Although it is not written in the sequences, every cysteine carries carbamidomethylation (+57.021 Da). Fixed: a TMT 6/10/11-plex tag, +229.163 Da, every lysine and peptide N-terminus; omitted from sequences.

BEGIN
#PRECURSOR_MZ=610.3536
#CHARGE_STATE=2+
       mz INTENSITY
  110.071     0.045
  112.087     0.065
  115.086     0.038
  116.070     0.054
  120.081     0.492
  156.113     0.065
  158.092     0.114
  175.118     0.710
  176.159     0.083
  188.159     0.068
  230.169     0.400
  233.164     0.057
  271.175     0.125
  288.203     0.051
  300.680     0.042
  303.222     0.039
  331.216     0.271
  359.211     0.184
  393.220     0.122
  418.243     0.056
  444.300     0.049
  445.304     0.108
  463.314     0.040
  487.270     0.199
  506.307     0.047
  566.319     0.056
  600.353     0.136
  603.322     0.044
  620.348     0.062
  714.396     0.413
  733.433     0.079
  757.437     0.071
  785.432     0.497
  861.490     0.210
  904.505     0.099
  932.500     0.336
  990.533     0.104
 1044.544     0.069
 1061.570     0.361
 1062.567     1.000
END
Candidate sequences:
1) EQLNAFIR [99%]
Modifications: only the fixed ones | Chemical formula: C52[13C]4H91N14[15N]O15 | Mass error: +0.2 ppm | Bonds covered: 7 of 7 | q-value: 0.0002 | Protein: Probable D-lactate dehydrogenase, mitochondrial (NEMVEDRAFT_v1g173328, A7SQV7) | Residues whose order the peaks leave open: none
Assignments: {"y1+": 175.12, "y2+": 288.20, "y4+": 506.31, "y5+": 620.35, "y6+": 733.43, "y7+": 861.49, "b1+": 359.21, "b2+": 487.27, "b3+": 600.35, "b4+": 714.40, "b5+": 785.43, "b6+": 932.50, "y1-NH3+": 158.09, "y2-NH3+": 271.18, "y3-NH3+": 418.24, "y5-NH3+": 603.32, "a1+": 331.22, "a5+": 757.44, "a6+": 904.51, "imm. R-NH3": 112.09, "imm. F": 120.08, "intact tag": 230.17}

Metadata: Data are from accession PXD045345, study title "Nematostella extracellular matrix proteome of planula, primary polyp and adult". Source organism: Nematostella vectensis. Experimental condition: material: decellularized mesoglea (extracellular matrix). For digestion, trypsin was used. Acquired on Q Exactive.